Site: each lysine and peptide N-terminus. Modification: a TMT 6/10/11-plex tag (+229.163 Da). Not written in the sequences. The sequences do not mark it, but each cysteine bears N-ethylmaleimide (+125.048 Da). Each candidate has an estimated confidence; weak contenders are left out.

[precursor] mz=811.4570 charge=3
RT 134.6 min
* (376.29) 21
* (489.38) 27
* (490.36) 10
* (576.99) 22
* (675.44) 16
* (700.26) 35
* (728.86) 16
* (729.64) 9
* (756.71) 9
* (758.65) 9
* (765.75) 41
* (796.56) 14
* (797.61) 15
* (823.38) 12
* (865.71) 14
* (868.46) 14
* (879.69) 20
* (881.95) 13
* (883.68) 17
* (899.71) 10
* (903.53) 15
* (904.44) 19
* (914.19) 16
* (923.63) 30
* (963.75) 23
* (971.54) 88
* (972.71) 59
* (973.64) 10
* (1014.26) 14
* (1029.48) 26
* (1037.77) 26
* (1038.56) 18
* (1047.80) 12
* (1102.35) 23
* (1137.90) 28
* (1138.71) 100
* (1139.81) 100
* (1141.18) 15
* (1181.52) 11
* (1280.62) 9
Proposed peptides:
  ELNARPLEVFMCSVLK (99%)
Mods: only the fixed ones; Explained intensity: 31%; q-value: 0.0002; Protein: Small COPII coat GTPase SAR1B (Sar1b, Q9CQC9); Organism: Mus musculus; Observed mass: 2431.349 Da; Stretches of unproven order: L2-E8, S13-V14
Peak identities: 765.75 [b11(2+)], 700.26 [b10(2+)], 489.38 [y2], 1037.77 [y15(2+)], 963.75 [b14-H2O(2+)], 576.99 [b8(2+)], 376.29 [y1], 879.69 [b12(2+) or y12-H2O(2+)], 675.44 [y4], 914.19 [b13-H2O(2+)], 903.53 [y5], 796.56 [b5-NH3], 1181.52 [y7], 490.36 [y2 iso1], 1280.62 [y8]

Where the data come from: The sample derives from Mus musculus. Cleavage enzyme: trypsin. Instrument = LTQ Orbitrap Velos; fragmentation = CID. Expect fragment mass errors of up to 0.5 m/z.